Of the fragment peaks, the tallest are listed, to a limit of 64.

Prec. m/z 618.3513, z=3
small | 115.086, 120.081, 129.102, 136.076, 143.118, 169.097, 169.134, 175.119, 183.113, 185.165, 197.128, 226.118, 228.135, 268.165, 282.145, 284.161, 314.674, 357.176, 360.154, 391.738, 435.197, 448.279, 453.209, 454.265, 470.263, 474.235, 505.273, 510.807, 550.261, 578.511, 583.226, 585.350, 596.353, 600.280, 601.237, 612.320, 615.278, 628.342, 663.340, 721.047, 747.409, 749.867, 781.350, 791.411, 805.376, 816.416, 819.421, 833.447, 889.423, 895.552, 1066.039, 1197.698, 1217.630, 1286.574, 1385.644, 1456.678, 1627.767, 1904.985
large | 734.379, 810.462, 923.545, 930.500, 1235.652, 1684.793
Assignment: FRPALPQLPVASASAATR - highly likely
Modified residues: none
Chemical formula: C83H137N25O23
Calculated mass: 1852.0319 Da
Mass error: +0.1 ppm
Source protein: Taperin (Tprn, A2AI08)
Location: 156-173
Taxon: Mus musculus
Measured neutral mass: 1852.032 Da
Order not fixed by the main ion series: F1-L5, P6-Q7, S12-A13, S14-T17
Assigned peaks:
mz,ion
175.119,y1+
505.273,y5+
663.340,y7+
734.379,y8+
833.447,y9+
930.500,y10+
585.350,b5+
810.462,b7+
923.545,b8+
510.807,b9++
816.416,y9-NH3+
895.552,a8+
169.097,internal PA
169.134,internal PV-CO
197.128,internal PV
226.118,internal PQ
268.165,internal PVA
120.081,F immonium

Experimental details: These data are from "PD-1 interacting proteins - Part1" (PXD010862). The origin of the sample is Mus musculus. Conditions of this sample: material: CD4+ effector T cells; extract: Strep-Tactin affinity purification of PD-1 complexes. The sample was digested using trypsin. What were the spectra measured on? Orbitrap Fusion Lumos. Fragment peaks have been charge-reduced to 1+ wherever their charge could be determined.